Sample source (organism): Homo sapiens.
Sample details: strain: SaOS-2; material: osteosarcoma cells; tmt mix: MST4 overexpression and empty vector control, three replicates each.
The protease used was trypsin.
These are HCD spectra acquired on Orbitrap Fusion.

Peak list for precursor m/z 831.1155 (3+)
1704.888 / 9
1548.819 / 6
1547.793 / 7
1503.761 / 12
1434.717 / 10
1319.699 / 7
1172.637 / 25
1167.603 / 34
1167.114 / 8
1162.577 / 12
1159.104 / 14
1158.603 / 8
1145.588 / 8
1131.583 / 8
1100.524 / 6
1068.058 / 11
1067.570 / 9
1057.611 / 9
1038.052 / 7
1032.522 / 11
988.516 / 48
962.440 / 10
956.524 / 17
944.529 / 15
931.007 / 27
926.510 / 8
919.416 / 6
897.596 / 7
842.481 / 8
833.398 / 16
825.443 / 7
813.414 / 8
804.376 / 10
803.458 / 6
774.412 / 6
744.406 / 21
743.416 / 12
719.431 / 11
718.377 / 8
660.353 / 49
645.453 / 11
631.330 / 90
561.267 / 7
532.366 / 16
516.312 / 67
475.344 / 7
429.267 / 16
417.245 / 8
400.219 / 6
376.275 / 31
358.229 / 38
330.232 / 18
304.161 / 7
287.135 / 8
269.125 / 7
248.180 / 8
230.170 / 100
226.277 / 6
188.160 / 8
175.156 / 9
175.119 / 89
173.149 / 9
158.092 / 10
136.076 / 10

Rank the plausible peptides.
(tmt)-QASDLSLIDK(tmt)ESDDVLER, probability 99%

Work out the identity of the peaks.
y(1)-NH3+ at 158.092; y(1)+ at 175.119; intact tag at 230.170; y(2)-NH3+ at 287.135; y(2)+ at 304.161; a(1)+ at 330.232; b(1)+ at 358.229; y(3)-NH3+ at 400.219; y(3)+ at 417.245; b(2)+ at 429.267; y(4)+ at 516.312; b(4)+ at 631.330; y(9)++ at 660.353; b(5)+ at 744.406; y(11)++ at 774.412; p-NH3+++ at 825.443; y(7)+ at 833.398; b(7)-H2O+ at 926.510; b(13)++ at 931.007; b(7)+ at 944.529; y(8)+ at 962.440; b(14)++ at 988.516; b(15)++ at 1038.052; b(8)+ at 1057.611; y(17)++ at 1067.570; b(17)++ at 1159.104; b(9)+ at 1172.637; y(9)+ at 1319.699; y(10)+ at 1434.717; y(11)+ at 1547.793

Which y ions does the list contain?
y1, y2, y3, y4, y7, y8, y9, y10, y11 and y17.

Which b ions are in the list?
b1, b2, b4, b5, b7, b8, b9, b13, b14, b15 and b17.